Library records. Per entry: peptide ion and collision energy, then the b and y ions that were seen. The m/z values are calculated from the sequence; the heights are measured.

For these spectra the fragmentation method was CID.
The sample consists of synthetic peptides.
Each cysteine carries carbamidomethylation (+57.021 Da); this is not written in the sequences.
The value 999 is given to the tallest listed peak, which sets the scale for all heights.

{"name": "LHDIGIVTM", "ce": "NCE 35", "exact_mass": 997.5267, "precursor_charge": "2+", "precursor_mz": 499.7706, "Mz": [150.058,240.134,251.106,251.150,325.187,350.174,366.177,374.721,425.245,443.229,463.258,479.261,520.280,536.283,633.364,649.367,748.391,748.435,849.483,885.450], "ab": [103,2,626,626,2,324,15,19,390,17,25,51,21,13,7,612,999,999,378,3], "assignment": ["y1+","b4++","y2+","b2+","b6++","y3+","b3+","b7++","b8++","y8++","y4+","b4+","y5+","b5+","y6+","b6+","y7+","b7+","b8+","y8+"]}

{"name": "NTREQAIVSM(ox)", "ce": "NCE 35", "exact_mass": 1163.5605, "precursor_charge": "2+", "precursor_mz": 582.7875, "Mz": [166.053,216.098,253.085,352.154,372.199,407.214,456.749,465.238,475.242,500.265,501.242,525.766,536.275,629.300,664.333,700.337,793.376,813.421,912.490,949.477,999.522,1050.525], "ab": [40,3,567,528,26,7,29,108,2,44,36,7,63,108,15,152,17,999,979,19,192,1], "assignment": ["y1+","b2+","y2+","y3+","b3+","b7++","b8++","y4+","y8++","b9++","b4+","y9++","y5+","b5+","y6+","b6+","y7+","b7+","b8+","y8+","b9+","y9+"]}

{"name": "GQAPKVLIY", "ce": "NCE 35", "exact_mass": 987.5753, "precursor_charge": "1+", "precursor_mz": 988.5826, "Mz": [295.165,354.177,408.249,482.272,507.318,581.341,635.413,694.425,732.465,803.503,807.509,931.561], "ab": [2,5,4,67,4,268,15,352,407,98,999,1], "assignment": ["y2+","b4+","y3+","b5+","y4+","b6+","y5+","b7+","y6+","y7+","b8+","y8+"]}

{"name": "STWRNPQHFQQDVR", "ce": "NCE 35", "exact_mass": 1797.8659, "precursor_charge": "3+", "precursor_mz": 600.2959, "Mz": [175.119,189.087,195.111,259.140,266.137,274.187,323.159,323.169,371.685,375.166,389.214,396.704,435.714,465.233,504.244,517.273,529.262,531.267,577.778,577.789,634.810,641.807,645.310,645.331,705.837,712.861,742.363,763.350,792.400,805.900,812.884,856.424,870.422,929.459,1007.481,1154.549,1154.570,1282.608], "ab": [12,2,1,1,2,258,1,1,6,2,3,5,13,24,33,12,5,9,72,72,5,27,51,51,12,8,6,999,48,39,16,3,41,26,16,8,8,1], "assignment": ["y1+","b2+","y3++","y4++","b4++","y2+","b5++","y5++","b6++","b3+","y3+","y6++","b7++","y7++","b8++","y4+","y8++","b4+","b9++","y9++","y10++","b10++","b5+","y5+","b11++","y11++","b6+","b12++","y6+","y12++","b13++","y13++","b7+","y7+","b8+","b9+","y9+","b10+"]}

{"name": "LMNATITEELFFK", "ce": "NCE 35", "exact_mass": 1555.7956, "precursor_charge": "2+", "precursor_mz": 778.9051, "Mz": [245.132,294.181,359.175,430.212,441.250,457.237,531.260,554.334,564.303,644.344,656.843,683.376,722.363,745.391,812.419,874.434,913.467,1003.477,1026.551,1116.561,1127.598,1198.635,1263.629,1312.678,1410.697,1443.719], "ab": [67,82,75,124,243,39,73,163,8,245,88,154,150,76,204,69,999,200,435,92,484,138,76,339,65,2], "assignment": ["b2+","y2+","b3+","b4+","y3+","y7++","b5+","y4+","y9++","b6+","y11++","y5+","y12++","b7+","y6+","b8+","y7+","b9+","y8+","b10+","y9+","y10+","b11+","y11+","b12+","y12+"]}

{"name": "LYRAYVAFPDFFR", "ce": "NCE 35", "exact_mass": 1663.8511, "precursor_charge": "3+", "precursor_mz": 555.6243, "Mz": [175.119,217.132,235.132,277.155,322.187,334.182,341.171,383.716,414.706,419.235,433.256,450.224,469.256,492.769,499.758,504.293,541.295,581.290,584.283,598.809,667.356,672.343,681.336,694.859,766.425,776.391,828.404,837.462,899.441,984.530,998.509,1196.610], "ab": [1,2,15,1,6,17,830,44,309,100,8,23,40,999,10,3,48,5,74,13,9,9,967,7,60,4,105,179,43,244,1,1], "assignment": ["y1+","b3++","y3++","b2+","y2+","b5++","y5++","b6++","y6++","b7++","b3+","y7++","y3+","b8++","y8++","b4+","b9++","y9++","y4+","b10++","b5+","b11++","y5+","y11++","b6+","y12++","y6+","b7+","y7+","b8+","y8+","b10+"]}

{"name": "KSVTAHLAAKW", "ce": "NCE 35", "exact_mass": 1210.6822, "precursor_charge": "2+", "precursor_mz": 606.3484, "Mz": [205.097,216.134,244.147,315.203,333.192,363.208,369.219,404.229,404.737,416.250,440.256,449.251,475.266,487.287,498.785,504.303,542.301,588.350,624.346,725.409,737.430,796.446,808.468,879.505,897.494,996.562,1007.600,1083.595], "ab": [47,23,18,28,96,9,17,92,92,21,134,17,77,50,23,999,223,310,71,85,115,36,178,460,93,44,58,115], "assignment": ["y1+","b2+","b5++","b3+","y2+","y6++","b7++","y3+","b8++","b4+","b9++","y8++","y4+","b5+","y9++","b10++","y10++","y5+","b6+","y6+","b7+","y7+","b8+","b9+","y8+","y9+","b10+","y10+"]}

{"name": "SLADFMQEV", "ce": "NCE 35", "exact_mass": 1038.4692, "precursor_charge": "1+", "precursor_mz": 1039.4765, "Mz": [375.187,387.187,506.228,534.256,653.296,665.296,768.323,793.355,839.360,922.398,952.444], "ab": [52,21,110,72,59,214,46,319,102,999,3], "assignment": ["y3+","b4+","y4+","b5+","y5+","b6+","y6+","b7+","y7+","b8+","y8+"]}

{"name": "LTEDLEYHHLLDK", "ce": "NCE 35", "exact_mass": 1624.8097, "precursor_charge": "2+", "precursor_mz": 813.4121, "Mz": [262.140,344.182,375.224,459.209,463.248,488.308,501.232,527.769,569.762,572.293,584.311,625.367,626.304,641.825,682.846,701.335,706.346,740.359,756.870,762.426,864.399,925.489,1001.457,1054.532,1138.516,1167.616,1251.600,1282.643,1364.684,1411.685,1479.711,1512.733], "ab": [168,25,185,176,21,186,30,51,53,125,88,379,201,201,225,134,300,999,272,463,54,661,270,539,314,293,363,112,222,46,93,16], "assignment": ["y2+","b3+","y3+","b4+","y7++","y4+","b8++","y8++","b9++","b5+","y9++","y5+","b10++","y10++","b11++","b6+","y11++","b12++","y12++","y6+","b7+","y7+","b8+","y8+","b9+","y9+","b10+","y10+","b11+","y11+","b12+","y12+"]}

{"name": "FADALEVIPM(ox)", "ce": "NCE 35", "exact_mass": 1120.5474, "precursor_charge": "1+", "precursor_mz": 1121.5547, "Mz": [334.140,376.190,405.177,475.258,518.261,604.301,647.304,717.385,746.372,788.422,859.456,903.449,956.509,974.486], "ab": [5,17,5,7,20,4,39,1,294,42,999,1,17,1], "assignment": ["b3+","y3+","b4+","y4+","b5+","y5+","b6+","y6+","b7+","y7+","b8+","y8+","b9+","y9+"]}